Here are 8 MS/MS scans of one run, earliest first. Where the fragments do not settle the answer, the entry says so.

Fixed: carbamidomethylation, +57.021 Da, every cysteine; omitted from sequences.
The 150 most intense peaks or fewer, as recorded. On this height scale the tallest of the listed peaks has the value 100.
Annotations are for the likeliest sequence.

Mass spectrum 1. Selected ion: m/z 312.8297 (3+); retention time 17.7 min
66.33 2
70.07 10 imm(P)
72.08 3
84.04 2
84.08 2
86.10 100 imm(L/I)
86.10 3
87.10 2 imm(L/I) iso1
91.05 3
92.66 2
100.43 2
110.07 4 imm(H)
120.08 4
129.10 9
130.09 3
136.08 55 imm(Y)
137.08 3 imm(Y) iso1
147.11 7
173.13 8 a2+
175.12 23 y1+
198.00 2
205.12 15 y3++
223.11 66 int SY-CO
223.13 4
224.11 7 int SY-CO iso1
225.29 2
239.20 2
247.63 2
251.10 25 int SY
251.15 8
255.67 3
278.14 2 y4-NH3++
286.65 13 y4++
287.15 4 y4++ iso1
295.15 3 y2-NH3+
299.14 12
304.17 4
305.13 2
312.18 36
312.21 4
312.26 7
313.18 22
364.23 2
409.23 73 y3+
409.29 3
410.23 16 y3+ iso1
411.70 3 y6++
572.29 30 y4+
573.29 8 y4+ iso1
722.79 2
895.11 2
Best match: LSYYPHR at M+1
Confidence: 0.90
Other contenders: -
Matched intensity: 75%
Protein's organism: Psylliodes chrysocephalus
Precursor neutral mass: 935.467 Da (M+1 peak)
Order taken from the database: S2-Y3, P5-H6

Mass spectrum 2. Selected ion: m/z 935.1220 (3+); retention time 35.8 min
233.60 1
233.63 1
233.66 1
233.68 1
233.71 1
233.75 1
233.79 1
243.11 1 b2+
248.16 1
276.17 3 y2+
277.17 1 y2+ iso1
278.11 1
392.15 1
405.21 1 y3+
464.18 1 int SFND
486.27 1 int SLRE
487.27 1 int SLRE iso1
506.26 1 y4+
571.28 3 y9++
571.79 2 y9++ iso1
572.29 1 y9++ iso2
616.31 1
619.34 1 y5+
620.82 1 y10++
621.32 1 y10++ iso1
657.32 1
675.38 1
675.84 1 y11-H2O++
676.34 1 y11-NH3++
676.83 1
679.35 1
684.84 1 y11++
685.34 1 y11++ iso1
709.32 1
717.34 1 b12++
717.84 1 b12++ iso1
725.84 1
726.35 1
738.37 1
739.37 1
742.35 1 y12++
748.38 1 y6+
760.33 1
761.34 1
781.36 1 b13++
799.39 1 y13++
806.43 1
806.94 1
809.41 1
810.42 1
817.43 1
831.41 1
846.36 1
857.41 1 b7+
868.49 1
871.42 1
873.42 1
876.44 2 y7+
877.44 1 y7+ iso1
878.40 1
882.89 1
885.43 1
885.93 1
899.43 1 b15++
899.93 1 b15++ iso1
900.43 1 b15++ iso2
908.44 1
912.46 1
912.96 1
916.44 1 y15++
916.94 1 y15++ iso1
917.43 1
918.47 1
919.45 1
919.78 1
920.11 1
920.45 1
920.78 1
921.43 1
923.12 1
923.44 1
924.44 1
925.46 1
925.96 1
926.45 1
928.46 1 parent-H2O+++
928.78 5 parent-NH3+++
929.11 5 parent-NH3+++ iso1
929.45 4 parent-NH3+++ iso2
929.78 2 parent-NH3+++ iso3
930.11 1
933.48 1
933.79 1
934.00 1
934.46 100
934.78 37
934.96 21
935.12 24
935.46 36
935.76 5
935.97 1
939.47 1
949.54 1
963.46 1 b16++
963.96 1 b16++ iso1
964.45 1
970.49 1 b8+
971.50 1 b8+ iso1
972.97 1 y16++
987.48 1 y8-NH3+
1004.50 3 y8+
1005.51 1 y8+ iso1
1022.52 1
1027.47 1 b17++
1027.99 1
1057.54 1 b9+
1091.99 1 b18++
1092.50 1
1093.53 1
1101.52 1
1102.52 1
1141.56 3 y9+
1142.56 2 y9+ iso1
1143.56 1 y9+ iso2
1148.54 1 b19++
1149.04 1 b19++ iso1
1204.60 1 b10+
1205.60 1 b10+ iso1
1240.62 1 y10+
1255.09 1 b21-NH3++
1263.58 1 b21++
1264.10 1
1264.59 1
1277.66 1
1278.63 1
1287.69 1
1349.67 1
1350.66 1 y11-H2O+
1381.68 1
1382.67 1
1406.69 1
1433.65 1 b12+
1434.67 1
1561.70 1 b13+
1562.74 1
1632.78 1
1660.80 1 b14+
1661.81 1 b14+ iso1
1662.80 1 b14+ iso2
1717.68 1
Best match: NQSLREELSFNDQVHQQELTETR at M+2
Confidence: 0.99
Other contenders: -
Matched intensity: 20%
Protein's organism: Psylliodes chrysocephalus
Precursor neutral mass: 2802.344 Da (M+2 peak)
Order taken from the database: N1-Q2, S3-E7, T22-R23

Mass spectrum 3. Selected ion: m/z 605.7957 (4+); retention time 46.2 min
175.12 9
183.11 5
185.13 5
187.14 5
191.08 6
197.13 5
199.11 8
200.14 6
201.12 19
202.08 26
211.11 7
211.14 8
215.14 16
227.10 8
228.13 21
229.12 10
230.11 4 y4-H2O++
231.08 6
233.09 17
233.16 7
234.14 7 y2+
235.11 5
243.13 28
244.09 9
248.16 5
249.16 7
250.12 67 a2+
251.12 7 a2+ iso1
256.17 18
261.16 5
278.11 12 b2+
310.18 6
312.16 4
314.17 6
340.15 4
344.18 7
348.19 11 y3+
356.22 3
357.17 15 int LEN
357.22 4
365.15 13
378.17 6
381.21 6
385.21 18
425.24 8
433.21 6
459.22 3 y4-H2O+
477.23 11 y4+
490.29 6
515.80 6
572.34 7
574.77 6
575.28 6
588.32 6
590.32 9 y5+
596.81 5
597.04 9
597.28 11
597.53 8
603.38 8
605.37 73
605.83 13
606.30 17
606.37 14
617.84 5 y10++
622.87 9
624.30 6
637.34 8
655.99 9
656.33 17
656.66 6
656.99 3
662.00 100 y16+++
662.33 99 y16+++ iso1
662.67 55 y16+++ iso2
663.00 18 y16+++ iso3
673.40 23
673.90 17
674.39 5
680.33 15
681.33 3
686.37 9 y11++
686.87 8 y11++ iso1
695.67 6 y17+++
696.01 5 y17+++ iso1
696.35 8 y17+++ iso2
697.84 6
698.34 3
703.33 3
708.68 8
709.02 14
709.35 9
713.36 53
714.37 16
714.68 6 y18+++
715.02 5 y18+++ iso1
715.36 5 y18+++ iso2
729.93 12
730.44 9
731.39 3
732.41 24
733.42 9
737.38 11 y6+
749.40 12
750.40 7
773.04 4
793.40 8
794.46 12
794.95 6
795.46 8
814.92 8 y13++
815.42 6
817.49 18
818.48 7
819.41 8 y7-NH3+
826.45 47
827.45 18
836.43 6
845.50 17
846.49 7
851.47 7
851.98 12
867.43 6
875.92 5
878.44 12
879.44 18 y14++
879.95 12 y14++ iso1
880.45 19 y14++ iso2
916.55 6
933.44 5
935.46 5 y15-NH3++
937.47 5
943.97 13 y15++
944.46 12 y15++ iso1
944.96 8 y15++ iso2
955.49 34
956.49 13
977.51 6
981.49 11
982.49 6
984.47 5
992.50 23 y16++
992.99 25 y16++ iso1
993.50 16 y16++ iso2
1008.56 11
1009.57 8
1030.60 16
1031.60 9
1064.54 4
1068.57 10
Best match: NYGTPEEEQHRLEVFLENSK at M+1
Confidence: 0.99
Other contenders: -
Matched intensity: 35%
Protein's organism: Psylliodes chrysocephalus
Precursor neutral mass: 2419.154 Da (M+1 peak)
Order taken from the database: N1-Y2, E8-Q9, R11-V14, S19-K20

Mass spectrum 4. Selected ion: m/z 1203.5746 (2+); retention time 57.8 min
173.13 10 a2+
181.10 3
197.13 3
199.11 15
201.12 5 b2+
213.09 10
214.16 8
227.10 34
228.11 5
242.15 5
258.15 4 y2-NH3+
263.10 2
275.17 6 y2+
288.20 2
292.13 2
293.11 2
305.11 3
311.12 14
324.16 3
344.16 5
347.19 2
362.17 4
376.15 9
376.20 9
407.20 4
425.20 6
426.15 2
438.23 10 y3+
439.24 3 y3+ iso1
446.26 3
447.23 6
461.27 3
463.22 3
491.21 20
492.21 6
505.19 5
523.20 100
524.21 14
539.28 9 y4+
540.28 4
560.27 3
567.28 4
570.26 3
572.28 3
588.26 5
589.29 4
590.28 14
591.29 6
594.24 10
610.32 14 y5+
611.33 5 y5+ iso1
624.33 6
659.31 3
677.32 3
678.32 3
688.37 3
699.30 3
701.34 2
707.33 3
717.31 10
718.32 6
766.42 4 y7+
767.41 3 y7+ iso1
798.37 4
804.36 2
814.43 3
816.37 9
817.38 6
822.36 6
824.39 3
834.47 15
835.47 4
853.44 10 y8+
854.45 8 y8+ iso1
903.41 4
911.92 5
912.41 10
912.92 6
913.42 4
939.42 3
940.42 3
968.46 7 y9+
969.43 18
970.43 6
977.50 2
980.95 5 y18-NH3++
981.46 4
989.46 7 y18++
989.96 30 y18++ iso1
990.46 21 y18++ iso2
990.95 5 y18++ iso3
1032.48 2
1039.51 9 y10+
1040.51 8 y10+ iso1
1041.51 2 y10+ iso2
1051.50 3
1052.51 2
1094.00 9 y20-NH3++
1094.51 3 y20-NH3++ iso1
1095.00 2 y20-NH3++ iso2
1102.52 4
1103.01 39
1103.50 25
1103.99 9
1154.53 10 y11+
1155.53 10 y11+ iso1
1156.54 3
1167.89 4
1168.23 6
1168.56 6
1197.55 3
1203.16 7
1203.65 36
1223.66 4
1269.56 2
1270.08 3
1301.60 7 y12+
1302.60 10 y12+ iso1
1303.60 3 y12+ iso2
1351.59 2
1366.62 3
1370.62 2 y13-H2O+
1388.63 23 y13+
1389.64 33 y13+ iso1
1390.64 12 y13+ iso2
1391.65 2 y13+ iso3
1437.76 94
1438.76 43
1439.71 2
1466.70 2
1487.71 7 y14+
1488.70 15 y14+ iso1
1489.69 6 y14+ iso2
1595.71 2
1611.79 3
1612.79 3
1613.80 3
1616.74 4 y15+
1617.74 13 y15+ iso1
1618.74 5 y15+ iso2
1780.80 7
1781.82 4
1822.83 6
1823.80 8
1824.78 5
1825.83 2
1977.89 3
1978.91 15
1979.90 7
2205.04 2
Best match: SIPEPTYEVSFDADSGVATYQK at M+2
Confidence: 0.90
Other contenders: -
Matched intensity: 29%
Protein's organism: Psylliodes chrysocephalus
Precursor neutral mass: 2405.135 Da (M+2 peak)
Order taken from the database: S1-I2, P3-E4, P5-Y7, G16-V17, Q21-K22

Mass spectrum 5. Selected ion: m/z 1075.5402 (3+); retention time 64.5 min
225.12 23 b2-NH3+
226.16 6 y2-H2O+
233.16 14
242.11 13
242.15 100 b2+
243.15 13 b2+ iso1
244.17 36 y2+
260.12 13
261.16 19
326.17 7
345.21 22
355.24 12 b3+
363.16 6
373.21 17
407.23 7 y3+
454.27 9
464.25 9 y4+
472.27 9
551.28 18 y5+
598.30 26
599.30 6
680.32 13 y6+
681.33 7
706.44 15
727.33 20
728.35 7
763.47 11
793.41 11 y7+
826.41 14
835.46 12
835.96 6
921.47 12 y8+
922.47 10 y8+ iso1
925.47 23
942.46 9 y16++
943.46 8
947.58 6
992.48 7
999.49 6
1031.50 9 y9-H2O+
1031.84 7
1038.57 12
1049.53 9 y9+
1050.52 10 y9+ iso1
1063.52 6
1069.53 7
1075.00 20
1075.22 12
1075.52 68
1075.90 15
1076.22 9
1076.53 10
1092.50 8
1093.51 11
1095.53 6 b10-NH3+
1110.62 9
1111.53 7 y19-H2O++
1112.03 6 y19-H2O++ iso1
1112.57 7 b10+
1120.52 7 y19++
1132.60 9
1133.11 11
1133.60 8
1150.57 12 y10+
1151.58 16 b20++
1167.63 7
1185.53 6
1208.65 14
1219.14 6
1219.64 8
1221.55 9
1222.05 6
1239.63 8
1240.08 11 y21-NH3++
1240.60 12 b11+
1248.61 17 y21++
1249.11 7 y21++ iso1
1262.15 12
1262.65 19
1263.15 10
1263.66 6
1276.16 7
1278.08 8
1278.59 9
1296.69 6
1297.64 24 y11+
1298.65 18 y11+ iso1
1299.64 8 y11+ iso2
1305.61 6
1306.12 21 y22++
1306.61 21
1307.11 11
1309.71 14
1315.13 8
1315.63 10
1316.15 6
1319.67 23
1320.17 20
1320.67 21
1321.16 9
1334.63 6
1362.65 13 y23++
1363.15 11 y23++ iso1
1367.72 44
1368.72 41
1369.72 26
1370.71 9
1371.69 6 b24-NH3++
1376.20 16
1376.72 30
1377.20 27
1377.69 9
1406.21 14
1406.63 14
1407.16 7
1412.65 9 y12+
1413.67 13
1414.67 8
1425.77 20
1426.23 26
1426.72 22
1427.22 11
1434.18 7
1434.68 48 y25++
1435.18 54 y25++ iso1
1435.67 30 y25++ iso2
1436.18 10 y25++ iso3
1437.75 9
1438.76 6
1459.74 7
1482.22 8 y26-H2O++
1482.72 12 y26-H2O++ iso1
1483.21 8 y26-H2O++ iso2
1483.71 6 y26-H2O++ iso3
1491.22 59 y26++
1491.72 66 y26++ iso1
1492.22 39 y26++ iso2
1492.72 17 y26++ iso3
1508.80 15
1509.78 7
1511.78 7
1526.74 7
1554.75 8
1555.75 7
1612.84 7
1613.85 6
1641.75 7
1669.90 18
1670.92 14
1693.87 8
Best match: LQLGSLDQQQ[+0.9840]QVDKDLDFTQQIESGYPK at M+2
Confidence: 0.40
Other contenders: LQLGSLDQ[+0.9840]QQQVDKDLDFTQQIESGYPK at M+2 (confidence 0.25); LQLGSLDQQ[+0.9840]QQVDKDLDFTQQIESGYPK at M+2 (confidence 0.15); LQLGSLDQQQQ[+0.9840]VDKDLDFTQQIESGYPK at M+2 (confidence 0.05)
Protein's organism: Psylliodes chrysocephalus
Precursor neutral mass: 3223.599 Da (M+2 peak)

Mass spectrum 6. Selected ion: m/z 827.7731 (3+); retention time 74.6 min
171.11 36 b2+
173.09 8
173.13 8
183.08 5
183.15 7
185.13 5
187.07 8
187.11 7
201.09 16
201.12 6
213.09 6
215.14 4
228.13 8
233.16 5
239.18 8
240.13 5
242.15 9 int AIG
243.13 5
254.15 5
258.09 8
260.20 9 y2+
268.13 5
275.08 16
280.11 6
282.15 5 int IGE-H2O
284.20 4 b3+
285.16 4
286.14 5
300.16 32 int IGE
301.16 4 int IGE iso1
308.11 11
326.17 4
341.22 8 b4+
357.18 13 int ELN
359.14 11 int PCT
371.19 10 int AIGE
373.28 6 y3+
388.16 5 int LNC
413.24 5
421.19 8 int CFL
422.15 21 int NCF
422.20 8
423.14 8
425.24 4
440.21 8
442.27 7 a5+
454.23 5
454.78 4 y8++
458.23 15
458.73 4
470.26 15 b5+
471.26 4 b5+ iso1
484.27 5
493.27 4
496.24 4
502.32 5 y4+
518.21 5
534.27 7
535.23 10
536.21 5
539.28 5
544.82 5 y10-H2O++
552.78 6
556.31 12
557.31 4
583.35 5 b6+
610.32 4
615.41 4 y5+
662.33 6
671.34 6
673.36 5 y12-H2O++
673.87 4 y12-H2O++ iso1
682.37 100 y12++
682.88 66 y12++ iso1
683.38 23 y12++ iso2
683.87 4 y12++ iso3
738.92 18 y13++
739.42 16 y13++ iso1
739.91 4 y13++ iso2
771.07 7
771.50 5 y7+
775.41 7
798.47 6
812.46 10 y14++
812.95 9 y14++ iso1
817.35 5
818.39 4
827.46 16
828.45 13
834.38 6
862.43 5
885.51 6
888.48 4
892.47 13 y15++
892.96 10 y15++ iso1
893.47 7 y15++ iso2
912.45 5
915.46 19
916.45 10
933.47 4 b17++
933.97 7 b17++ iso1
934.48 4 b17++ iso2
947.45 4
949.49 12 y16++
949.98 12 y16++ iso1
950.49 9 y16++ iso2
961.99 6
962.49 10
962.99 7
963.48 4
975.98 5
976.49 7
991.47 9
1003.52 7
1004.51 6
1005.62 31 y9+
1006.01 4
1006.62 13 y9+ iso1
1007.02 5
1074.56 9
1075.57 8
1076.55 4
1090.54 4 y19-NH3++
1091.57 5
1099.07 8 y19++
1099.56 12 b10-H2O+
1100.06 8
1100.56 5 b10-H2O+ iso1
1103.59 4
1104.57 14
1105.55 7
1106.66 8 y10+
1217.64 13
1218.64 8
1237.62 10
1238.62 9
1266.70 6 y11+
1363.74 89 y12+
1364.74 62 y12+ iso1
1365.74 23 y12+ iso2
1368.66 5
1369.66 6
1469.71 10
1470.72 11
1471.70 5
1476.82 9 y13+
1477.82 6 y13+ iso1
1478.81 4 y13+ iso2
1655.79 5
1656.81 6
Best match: VAIGELNCFLPCTPHGVIELIK at M+1
Confidence: 0.98
Other contenders: -
Matched intensity: 57%
Protein's organism: Psylliodes chrysocephalus
Precursor neutral mass: 2480.297 Da (M+1 peak)
Order taken from the database: V1-A2, G16-V17, I21-K22

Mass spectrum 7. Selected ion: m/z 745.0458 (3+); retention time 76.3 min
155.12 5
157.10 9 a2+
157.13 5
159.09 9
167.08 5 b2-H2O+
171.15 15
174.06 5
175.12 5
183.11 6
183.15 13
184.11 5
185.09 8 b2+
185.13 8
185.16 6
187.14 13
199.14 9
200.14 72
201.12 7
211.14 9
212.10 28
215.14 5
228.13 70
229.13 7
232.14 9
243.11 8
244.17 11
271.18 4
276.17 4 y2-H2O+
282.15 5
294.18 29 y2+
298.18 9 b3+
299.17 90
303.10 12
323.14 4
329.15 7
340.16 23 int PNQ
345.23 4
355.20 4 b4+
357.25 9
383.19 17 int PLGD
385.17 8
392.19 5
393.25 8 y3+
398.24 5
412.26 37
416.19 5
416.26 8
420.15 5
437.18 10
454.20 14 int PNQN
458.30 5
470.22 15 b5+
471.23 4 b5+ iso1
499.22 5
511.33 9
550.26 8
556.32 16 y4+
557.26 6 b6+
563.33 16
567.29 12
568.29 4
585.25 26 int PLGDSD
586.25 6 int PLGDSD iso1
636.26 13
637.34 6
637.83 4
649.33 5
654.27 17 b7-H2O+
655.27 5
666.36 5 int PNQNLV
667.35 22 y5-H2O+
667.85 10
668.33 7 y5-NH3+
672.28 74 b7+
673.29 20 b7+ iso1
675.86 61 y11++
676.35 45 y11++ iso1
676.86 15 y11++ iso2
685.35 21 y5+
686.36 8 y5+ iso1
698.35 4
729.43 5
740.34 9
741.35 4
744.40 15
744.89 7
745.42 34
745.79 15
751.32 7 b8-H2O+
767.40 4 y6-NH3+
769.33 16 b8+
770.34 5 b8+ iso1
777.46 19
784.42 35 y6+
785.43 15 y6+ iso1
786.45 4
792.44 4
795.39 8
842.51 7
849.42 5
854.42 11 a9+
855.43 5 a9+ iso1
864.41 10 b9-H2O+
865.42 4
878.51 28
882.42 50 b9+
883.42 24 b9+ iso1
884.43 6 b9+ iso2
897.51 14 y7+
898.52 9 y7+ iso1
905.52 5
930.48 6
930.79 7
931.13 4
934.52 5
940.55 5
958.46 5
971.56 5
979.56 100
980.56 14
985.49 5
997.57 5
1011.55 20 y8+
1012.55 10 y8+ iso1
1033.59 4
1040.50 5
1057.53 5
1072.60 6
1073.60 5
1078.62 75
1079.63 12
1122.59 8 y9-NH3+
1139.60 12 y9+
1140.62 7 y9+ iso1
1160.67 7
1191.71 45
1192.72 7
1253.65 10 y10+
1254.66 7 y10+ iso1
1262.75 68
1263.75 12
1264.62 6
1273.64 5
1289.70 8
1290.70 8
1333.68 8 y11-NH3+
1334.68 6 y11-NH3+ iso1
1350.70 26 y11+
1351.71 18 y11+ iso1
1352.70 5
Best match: SPLGDSDPIPNQNLVEYVFK at M+1
Confidence: 0.99
Other contenders: -
Matched intensity: 40%
Protein's organism: Psylliodes chrysocephalus
Precursor neutral mass: 2232.116 Da (M+1 peak)
Order taken from the database: S1-P2, F19-K20

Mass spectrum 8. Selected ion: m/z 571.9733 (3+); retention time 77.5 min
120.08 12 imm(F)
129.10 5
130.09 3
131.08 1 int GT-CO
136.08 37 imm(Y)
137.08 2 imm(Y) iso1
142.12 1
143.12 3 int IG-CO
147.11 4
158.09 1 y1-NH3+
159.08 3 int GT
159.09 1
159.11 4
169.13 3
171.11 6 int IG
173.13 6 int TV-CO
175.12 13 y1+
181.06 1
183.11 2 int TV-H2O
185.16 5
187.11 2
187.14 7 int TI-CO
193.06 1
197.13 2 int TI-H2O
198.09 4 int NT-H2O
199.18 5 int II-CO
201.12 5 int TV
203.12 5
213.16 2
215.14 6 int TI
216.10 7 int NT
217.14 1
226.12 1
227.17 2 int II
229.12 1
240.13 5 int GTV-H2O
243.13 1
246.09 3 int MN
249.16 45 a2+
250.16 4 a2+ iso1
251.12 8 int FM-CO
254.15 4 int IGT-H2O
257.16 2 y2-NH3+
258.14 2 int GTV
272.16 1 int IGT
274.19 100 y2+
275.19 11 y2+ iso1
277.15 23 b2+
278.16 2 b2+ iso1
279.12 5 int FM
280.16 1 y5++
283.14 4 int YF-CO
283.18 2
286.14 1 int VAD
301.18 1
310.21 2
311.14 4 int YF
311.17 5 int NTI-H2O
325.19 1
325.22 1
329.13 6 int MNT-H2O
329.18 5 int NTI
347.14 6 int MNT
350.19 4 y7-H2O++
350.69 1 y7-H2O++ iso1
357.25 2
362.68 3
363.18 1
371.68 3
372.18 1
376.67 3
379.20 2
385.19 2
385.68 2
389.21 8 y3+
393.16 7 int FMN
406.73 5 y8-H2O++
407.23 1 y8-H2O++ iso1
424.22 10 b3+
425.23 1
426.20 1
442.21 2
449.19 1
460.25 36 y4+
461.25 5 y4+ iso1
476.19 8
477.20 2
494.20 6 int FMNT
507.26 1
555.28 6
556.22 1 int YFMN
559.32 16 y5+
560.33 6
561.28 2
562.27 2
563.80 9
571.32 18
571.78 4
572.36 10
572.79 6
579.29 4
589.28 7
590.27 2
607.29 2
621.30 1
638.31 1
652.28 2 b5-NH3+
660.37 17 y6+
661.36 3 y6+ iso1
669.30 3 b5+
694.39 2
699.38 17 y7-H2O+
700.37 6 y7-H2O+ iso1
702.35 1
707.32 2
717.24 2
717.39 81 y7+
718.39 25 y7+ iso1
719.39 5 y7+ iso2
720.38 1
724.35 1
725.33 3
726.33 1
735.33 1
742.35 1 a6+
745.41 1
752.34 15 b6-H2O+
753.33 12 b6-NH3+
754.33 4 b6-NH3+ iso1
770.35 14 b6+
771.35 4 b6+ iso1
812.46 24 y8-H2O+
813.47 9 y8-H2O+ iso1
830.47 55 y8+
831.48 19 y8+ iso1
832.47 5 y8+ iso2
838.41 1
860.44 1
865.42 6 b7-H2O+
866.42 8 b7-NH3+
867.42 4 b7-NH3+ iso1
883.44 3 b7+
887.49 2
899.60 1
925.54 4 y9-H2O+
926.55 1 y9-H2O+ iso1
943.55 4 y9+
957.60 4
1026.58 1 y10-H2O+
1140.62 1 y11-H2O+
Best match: LYFMNTIIGTVADVR at M+1
Confidence: 0.99
Other contenders: -
Matched intensity: 81%
Protein's organism: Psylliodes chrysocephalus
Precursor neutral mass: 1712.898 Da (M+1 peak)
Order taken from the database: L1-Y2, M4-N5

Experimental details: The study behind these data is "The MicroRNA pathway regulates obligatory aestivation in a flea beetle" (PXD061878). This sample is of Psylliodes chrysocephalus origin. Sample conditions: material: whole body, adult females (pool of 4). Enzyme: trypsin. Spectra were acquired by HCD fragmentation; the instrument was Q Exactive.